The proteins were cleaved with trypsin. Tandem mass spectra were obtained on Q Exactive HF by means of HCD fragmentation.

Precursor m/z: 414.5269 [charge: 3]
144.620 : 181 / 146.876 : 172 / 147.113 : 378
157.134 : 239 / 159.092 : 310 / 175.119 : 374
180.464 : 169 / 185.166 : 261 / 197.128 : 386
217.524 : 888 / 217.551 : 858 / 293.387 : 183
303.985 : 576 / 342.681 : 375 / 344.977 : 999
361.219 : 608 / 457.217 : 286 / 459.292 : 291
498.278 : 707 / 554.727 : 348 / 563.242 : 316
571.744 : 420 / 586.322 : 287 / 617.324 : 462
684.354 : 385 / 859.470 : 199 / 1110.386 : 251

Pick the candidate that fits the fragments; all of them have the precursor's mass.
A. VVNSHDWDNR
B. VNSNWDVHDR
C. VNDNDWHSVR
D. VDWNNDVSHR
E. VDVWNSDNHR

The answer is C.

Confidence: 0.99
Identified fragments: 175.12 -> y1+; 361.22 -> y3+; 498.28 -> y4+; 684.35 -> y5+; 342.68 -> y5++; 457.22 -> y7++; 571.74 -> y9++; 563.24 -> y9-NH3++; 159.09 -> Imm-W